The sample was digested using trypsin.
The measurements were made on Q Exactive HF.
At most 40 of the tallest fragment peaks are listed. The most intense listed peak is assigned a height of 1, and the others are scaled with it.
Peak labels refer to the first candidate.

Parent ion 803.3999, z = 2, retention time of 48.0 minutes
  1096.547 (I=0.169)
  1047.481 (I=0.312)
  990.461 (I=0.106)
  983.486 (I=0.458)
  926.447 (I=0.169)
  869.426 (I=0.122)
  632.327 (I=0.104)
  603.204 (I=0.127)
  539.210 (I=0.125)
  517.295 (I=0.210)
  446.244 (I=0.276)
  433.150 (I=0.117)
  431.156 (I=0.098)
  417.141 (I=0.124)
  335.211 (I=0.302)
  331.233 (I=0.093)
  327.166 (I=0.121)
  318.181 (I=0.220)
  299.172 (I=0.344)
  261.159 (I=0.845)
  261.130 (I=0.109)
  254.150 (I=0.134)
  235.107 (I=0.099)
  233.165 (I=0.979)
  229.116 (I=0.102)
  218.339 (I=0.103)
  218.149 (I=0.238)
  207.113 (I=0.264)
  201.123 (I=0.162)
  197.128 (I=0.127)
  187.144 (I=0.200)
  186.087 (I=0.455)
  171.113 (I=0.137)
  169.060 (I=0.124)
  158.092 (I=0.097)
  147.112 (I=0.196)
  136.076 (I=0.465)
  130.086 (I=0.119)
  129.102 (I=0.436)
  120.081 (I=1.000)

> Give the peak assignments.
147.112  y1
218.149  y2
331.233  y3
517.295  y5
632.327  y6
990.461  y10
1047.481  y11
261.159  b2
318.181  b3
446.244  b4
129.102  y1-H2O
130.086  y1-NH3
201.123  y2-NH3
1096.547  b12-CH4SO
233.165  a2
158.092  internal GQ-CO
171.113  internal LG
186.087  internal GQ
229.116  internal DI
299.172  internal LGQ
417.141  internal PGM(ox)D
603.204  internal PGM(ox)DAD
120.081  immonium F

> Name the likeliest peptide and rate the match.
FLGQIGGPGM(ox)DADIAK (0.98)

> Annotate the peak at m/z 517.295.
You are looking at y5 at m/z 517.295, which corresponds to the last 5 residues (ADIAK), charge 1+.

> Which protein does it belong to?
Dihydrolipoyl dehydrogenase (Aud_000332, A0A8E0QJH0, Aspergillus udagawae), residues 250 to 265 (shared; other genes: 3).

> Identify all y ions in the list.
y1, y2, y3, y5, y6, y10 and y11.